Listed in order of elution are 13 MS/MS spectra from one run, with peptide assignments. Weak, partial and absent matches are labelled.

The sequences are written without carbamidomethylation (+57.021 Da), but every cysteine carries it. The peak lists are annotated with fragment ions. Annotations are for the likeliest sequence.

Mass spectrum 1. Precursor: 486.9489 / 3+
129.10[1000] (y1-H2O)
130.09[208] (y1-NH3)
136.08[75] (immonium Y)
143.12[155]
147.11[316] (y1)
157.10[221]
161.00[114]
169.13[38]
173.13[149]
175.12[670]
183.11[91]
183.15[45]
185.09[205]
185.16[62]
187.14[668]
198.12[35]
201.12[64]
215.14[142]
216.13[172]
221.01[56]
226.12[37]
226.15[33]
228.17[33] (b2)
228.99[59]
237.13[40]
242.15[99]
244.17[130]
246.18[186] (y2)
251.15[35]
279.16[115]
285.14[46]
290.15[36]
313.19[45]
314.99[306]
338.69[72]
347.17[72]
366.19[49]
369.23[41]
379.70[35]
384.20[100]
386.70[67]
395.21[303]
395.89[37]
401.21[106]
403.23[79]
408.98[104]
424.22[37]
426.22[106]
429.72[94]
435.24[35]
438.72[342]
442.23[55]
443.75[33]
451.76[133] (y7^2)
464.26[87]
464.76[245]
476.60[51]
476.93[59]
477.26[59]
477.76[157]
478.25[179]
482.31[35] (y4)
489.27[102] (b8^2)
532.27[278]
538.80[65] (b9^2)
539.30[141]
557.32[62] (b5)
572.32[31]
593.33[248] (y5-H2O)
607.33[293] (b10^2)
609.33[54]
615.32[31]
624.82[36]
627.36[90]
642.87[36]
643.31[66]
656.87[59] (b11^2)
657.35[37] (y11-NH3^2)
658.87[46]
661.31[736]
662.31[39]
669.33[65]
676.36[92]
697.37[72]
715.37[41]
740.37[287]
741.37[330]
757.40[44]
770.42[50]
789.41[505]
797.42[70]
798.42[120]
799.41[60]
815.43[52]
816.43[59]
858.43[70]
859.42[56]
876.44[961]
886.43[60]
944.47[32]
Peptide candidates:
#1 KVLSEYKD(+14.02)VHVK, probability 15%
#2 KVLSEYK(+14.02)DVHVK, probability 15%
#3 K(+14.02)VLSEYKDVHVK, probability 10%

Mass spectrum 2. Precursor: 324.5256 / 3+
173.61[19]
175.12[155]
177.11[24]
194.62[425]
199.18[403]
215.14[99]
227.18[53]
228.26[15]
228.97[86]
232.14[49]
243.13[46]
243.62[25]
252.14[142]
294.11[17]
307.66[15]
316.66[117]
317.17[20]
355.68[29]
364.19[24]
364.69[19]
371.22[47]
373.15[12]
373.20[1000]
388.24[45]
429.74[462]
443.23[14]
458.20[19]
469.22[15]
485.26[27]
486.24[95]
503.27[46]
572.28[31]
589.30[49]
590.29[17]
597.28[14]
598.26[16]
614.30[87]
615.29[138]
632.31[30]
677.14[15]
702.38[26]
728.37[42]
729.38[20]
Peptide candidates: no peptide assigned

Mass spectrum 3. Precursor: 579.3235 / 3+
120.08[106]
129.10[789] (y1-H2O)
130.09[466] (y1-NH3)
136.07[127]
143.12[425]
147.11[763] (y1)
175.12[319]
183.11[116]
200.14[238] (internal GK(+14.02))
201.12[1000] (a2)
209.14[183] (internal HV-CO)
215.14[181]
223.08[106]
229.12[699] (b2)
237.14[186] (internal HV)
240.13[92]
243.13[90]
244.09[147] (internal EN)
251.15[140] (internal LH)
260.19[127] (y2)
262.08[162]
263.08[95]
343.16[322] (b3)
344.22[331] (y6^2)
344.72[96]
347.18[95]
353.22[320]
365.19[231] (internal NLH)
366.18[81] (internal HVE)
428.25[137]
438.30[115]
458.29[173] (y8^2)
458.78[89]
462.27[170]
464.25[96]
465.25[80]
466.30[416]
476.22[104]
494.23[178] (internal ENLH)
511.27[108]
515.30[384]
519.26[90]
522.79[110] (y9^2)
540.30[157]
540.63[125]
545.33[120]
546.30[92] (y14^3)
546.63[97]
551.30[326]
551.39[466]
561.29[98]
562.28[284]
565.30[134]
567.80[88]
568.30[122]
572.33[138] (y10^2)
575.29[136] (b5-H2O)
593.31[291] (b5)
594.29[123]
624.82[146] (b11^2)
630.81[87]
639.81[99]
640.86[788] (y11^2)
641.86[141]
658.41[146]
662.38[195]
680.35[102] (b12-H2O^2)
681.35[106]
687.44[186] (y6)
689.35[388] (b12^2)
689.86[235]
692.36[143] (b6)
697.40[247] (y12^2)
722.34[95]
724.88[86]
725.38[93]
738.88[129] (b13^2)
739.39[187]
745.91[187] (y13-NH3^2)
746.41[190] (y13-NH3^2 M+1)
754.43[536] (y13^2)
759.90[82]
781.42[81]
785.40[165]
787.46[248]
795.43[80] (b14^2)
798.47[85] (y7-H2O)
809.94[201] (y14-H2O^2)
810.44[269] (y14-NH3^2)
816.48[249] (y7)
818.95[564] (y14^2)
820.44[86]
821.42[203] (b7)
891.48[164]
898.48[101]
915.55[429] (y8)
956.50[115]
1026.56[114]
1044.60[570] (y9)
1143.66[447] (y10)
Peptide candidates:
#1 VENLHVEVEGK(+14.02)EVLK, probability 70%
#2 VENLHVEVEGKE(+14.02)VLK, probability 20%

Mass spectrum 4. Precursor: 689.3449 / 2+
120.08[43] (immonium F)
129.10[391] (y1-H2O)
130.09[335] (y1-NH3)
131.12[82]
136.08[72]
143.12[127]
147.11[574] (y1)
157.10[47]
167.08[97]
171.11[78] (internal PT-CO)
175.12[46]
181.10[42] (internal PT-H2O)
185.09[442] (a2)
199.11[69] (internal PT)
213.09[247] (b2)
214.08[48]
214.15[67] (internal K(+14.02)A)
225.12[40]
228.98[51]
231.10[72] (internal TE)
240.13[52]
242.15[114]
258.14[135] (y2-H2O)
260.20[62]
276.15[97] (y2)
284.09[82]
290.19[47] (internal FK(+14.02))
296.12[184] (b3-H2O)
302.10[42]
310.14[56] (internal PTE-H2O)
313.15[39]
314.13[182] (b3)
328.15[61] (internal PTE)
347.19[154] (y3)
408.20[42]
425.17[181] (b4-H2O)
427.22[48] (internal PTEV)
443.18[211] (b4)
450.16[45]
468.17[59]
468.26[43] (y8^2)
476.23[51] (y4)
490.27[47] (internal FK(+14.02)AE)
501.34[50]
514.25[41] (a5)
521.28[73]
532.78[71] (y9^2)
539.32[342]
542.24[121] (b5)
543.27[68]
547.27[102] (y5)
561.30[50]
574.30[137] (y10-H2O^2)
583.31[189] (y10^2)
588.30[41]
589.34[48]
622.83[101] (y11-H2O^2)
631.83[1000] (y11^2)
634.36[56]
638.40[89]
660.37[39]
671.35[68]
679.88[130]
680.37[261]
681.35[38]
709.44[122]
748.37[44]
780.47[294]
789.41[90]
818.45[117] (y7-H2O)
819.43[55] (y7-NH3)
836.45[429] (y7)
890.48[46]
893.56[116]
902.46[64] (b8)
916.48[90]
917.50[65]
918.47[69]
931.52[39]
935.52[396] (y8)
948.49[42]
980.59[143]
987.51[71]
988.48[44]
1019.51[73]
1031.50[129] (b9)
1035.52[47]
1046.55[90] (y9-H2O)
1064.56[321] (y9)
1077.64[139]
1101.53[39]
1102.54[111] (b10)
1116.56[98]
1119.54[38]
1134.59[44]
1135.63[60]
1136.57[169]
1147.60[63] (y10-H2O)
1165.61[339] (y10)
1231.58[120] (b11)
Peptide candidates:
#1 DPTEVFK(+14.02)AEAEK, probability 90%

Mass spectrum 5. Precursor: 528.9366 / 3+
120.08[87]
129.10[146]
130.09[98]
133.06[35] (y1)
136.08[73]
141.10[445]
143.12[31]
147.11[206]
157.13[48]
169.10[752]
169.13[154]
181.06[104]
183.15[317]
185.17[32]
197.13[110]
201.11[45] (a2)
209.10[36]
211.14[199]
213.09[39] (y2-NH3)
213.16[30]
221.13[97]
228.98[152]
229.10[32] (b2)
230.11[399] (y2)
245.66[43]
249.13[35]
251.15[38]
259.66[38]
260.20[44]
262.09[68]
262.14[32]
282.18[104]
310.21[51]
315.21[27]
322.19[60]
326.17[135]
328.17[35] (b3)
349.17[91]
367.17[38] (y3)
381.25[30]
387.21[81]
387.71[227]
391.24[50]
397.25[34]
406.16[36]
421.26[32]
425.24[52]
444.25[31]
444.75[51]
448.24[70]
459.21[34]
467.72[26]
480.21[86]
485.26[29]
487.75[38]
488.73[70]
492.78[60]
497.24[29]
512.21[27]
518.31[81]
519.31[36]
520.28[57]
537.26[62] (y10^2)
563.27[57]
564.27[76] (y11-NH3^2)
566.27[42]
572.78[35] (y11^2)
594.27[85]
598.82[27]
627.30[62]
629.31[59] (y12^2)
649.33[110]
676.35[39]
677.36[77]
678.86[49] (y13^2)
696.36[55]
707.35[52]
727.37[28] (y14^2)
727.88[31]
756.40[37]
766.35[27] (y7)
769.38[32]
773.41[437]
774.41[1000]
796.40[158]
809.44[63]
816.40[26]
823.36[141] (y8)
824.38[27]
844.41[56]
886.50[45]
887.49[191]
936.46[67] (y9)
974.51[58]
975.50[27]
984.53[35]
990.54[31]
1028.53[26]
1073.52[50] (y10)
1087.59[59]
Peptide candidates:
#1 MPVIAHIGDGNLHPN, probability 90%

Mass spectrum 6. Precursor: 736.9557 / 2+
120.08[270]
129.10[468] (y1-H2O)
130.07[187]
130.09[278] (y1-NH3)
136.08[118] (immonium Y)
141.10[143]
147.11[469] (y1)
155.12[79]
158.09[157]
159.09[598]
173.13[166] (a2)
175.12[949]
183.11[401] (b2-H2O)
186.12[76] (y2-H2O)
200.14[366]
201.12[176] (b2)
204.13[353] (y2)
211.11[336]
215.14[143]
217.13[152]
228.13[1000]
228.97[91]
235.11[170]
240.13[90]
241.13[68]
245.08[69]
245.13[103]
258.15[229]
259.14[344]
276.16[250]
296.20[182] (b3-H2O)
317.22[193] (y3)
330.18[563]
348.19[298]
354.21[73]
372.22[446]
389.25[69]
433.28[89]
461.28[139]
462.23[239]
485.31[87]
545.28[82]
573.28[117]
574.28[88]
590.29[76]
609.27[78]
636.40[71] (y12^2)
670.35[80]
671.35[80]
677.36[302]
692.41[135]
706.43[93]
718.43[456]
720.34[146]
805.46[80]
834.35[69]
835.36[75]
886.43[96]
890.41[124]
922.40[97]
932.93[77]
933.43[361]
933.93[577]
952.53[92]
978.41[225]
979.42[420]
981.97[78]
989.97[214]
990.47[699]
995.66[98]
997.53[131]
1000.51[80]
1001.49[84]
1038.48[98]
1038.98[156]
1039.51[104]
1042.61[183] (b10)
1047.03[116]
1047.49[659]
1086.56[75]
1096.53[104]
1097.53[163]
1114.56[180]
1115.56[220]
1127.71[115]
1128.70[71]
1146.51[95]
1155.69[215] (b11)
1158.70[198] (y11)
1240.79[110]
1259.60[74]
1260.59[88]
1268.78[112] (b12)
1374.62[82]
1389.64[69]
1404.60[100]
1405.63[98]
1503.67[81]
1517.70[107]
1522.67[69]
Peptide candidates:
#1 VTIYAGRPAIIIGK with an M+1 precursor, probability 99%

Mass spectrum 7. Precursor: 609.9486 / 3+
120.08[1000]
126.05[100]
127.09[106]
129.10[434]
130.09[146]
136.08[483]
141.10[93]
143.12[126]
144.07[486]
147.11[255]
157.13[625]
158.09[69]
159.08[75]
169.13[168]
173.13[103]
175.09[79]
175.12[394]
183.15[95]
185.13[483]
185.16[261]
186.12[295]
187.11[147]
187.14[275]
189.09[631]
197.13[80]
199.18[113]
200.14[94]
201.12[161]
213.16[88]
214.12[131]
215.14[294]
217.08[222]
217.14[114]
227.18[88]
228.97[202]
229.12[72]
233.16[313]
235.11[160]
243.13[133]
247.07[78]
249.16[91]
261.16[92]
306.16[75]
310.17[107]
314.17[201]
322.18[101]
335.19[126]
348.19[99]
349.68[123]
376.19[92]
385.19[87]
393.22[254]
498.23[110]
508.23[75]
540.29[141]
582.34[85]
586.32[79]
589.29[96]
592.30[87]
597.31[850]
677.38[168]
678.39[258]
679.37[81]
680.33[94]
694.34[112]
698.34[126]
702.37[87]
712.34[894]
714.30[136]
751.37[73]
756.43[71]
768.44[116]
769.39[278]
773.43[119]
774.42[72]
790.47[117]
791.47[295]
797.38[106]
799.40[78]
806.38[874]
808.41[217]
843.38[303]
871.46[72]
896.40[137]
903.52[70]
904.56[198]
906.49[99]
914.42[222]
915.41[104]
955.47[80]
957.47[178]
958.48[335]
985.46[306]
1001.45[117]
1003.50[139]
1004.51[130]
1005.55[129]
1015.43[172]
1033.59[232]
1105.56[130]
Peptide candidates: unidentified

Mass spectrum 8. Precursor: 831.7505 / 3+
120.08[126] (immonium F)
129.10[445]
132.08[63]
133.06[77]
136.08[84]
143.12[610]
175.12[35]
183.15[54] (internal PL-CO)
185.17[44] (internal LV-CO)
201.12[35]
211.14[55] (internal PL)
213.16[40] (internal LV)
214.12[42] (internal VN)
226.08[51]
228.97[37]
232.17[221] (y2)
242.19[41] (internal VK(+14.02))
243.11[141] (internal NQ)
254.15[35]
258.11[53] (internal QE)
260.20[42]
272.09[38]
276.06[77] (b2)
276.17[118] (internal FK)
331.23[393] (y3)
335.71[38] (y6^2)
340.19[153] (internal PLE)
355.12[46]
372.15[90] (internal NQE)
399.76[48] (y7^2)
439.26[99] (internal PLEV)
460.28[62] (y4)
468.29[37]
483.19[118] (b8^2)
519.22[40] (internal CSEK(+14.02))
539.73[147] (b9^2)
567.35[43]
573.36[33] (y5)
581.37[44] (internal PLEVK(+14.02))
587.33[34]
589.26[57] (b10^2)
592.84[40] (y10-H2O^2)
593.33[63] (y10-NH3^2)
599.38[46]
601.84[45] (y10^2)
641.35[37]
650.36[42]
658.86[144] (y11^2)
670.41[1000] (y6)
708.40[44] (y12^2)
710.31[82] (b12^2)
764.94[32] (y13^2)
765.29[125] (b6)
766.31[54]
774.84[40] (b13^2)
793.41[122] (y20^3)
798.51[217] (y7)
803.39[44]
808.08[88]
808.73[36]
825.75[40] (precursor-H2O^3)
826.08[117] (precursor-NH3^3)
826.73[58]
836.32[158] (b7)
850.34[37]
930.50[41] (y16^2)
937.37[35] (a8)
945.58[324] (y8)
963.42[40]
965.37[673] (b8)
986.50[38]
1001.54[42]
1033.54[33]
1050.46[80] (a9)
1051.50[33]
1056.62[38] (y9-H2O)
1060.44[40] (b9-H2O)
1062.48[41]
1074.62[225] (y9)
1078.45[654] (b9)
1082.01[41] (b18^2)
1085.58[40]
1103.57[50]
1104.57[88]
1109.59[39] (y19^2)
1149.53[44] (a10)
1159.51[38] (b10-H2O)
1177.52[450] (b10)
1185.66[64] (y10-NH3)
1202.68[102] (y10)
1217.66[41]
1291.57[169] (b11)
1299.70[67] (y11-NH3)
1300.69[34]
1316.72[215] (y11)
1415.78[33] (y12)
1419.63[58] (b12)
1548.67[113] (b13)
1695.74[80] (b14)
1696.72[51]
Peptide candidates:
#1 DCSEK(+14.02)MAELVNQEFKPLEVK(+14.02)A, probability 80%
#2 DCSE(+14.02)KMAELVNQEFKPLEVK(+14.02)A, probability 10%

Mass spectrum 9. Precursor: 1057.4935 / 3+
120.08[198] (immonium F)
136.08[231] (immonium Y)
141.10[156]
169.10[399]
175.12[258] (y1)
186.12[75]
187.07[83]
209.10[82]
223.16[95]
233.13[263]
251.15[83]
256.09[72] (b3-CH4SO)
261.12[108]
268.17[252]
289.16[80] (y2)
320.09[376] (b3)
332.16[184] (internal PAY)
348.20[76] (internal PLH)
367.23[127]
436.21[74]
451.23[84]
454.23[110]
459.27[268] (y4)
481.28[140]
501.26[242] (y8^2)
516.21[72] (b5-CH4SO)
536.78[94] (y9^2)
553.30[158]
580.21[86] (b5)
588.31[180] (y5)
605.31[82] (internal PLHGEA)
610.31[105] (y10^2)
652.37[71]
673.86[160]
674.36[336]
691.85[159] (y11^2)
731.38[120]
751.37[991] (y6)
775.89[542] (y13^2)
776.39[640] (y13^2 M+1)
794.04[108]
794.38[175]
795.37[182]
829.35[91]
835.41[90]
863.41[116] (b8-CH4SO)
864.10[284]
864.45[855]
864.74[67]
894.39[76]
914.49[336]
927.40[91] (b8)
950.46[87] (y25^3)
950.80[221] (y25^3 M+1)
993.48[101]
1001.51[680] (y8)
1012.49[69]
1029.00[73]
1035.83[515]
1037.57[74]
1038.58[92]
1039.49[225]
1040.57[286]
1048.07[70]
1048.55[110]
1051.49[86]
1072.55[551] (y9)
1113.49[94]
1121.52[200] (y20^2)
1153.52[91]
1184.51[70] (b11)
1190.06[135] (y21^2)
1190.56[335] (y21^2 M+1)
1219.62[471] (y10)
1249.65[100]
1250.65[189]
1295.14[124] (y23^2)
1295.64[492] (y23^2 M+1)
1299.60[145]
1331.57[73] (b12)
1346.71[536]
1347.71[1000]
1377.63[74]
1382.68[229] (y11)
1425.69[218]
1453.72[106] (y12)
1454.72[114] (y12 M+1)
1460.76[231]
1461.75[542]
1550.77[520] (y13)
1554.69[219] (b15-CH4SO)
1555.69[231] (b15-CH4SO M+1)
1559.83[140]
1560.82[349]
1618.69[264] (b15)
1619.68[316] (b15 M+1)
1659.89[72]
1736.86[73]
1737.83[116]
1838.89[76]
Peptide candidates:
#1 DGM(+15.99)PYPLHGEAFTGEPAYFAHIYEAVNR with an M+2 precursor, probability 99%

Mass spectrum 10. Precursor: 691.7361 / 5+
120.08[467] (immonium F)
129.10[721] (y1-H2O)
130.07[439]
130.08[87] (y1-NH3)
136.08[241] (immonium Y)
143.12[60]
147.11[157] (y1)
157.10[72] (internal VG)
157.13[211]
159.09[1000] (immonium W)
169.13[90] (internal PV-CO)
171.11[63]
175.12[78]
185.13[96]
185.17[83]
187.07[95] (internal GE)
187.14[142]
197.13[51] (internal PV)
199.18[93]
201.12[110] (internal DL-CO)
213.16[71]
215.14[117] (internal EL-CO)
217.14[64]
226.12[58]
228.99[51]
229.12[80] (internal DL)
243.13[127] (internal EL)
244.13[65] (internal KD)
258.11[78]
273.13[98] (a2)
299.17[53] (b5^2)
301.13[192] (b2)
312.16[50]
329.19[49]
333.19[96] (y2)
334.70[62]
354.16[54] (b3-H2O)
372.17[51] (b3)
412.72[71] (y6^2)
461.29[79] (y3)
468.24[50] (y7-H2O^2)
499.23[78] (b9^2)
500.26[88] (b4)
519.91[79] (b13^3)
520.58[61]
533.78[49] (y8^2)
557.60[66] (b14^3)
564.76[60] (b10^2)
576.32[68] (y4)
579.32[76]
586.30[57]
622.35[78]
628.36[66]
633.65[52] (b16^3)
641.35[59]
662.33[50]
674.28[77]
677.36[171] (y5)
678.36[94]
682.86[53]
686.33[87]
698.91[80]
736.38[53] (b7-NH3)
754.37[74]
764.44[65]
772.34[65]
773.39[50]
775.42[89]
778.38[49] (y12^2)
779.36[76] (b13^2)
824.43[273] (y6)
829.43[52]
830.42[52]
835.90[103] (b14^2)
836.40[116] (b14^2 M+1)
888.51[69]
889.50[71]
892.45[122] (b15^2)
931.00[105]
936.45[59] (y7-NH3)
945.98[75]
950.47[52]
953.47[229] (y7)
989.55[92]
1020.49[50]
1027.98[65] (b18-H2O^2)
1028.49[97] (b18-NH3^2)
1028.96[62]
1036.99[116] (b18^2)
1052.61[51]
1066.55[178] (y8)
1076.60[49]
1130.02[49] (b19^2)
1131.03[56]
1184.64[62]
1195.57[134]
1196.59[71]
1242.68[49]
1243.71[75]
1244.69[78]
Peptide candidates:
#1 HYAKPVGEDMWKDLIDSSWELEFTDKWK with an M+1 precursor, probability 99%

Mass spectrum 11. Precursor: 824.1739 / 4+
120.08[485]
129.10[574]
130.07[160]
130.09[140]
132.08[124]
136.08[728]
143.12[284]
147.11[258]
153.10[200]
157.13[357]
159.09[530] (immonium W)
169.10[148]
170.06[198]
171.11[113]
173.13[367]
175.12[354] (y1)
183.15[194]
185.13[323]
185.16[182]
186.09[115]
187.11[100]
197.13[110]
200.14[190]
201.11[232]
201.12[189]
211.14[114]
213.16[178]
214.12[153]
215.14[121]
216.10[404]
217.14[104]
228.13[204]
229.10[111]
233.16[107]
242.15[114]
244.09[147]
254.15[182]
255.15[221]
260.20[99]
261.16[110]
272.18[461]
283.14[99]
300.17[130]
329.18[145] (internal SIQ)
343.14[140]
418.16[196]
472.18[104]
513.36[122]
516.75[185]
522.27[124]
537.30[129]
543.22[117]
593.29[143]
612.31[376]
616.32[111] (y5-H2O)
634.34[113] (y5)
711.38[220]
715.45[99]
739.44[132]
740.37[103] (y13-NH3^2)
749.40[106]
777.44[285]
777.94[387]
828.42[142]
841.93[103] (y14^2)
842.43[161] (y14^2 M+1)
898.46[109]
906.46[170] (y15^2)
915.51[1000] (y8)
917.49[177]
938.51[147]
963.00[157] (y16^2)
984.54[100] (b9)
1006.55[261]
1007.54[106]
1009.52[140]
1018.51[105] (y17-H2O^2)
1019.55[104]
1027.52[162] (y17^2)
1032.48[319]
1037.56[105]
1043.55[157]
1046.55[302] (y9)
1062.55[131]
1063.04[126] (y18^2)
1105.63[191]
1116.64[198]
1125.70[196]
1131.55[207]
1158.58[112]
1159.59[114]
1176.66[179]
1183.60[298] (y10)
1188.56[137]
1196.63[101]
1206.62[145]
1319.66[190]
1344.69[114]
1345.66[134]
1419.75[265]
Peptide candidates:
#1 IKDISLADQGQAQ(+0.98)LEWAELHMPALMSIQR, probability 65%
#2 IKDISLADQGQAQLEWAELHMPALMSIQR with an M+1 precursor, probability 15%

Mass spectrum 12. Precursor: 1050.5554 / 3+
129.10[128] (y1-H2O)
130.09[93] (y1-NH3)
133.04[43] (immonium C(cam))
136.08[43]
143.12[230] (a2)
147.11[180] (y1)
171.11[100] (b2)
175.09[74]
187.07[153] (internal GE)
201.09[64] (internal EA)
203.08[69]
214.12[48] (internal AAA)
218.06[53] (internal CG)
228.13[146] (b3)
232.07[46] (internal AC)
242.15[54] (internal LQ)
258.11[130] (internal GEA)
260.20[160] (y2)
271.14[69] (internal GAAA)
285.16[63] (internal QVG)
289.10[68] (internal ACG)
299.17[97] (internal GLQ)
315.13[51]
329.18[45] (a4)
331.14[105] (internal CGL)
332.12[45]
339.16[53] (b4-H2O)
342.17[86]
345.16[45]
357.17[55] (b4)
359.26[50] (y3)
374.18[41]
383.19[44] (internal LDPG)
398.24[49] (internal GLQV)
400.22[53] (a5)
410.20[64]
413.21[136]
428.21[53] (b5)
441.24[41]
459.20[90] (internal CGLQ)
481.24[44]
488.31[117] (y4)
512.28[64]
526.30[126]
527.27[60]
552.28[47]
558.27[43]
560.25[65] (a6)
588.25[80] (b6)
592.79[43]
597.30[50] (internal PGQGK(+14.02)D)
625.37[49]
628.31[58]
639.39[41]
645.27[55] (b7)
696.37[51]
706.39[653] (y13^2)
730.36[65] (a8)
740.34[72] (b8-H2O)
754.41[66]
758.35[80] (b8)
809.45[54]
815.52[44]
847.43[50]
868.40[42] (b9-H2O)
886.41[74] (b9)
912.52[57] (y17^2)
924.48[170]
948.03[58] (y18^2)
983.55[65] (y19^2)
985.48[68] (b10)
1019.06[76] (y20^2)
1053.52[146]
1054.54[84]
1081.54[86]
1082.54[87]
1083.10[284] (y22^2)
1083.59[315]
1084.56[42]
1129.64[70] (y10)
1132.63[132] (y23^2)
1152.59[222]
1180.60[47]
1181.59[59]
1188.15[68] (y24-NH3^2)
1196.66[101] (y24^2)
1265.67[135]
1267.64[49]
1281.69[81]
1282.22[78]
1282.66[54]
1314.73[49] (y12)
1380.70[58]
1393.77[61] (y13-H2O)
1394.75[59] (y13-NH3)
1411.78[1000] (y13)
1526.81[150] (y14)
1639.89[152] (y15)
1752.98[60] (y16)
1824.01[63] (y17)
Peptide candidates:
#1 GIGEACGLQVGAAAAAILDPGQGK(+14.02)DVLDEVIK, probability 40%
#2 GIGEACGLQVGAAAAAILDPGQGKD(+14.02)VLDEVIK, probability 25%
#3 GIGEACGLQVGAAAAAILDPGQGKDVLD(+14.02)EVIK, probability 25%

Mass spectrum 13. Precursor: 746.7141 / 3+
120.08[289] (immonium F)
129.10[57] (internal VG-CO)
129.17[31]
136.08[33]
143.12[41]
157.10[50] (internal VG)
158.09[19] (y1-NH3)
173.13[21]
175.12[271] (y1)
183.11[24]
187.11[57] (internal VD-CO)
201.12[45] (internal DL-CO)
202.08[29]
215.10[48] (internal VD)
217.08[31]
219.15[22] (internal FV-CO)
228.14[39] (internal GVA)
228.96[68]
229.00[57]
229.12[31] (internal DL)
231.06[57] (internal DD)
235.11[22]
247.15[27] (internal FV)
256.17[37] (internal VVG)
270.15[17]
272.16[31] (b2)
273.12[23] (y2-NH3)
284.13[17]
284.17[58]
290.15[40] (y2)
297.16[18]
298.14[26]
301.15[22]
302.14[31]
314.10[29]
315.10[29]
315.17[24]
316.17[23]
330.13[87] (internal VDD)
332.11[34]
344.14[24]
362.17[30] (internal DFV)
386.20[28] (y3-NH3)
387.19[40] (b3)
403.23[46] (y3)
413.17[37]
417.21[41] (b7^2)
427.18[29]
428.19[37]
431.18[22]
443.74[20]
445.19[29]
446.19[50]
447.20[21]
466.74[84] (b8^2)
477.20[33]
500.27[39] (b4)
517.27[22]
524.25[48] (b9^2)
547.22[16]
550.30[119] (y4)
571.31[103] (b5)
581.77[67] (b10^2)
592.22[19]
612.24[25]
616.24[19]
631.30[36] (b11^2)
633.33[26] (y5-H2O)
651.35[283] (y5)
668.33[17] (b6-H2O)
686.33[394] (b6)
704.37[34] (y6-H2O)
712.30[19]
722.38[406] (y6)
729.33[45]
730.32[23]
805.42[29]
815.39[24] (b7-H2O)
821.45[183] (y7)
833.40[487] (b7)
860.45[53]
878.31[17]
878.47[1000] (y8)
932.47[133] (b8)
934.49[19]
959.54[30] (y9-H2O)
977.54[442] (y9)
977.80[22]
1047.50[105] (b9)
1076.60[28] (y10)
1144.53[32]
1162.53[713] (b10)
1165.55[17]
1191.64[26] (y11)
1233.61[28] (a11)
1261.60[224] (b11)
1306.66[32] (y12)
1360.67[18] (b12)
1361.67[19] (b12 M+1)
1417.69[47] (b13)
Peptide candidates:
#1 K(+14.02)EDLADFVDDVVGVATFLDR, probability 65%
#2 KE(+14.02)DLADFVDDVVGVATFLDR, probability 20%

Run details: Conditions of this sample: organism: Metallosphaera javensis; material: whole cells; treatment: none (host monoculture). Enzyme used for proteolysis: trypsin. Fragment spectra were generated by HCD and measured on Orbitrap Exploris 480.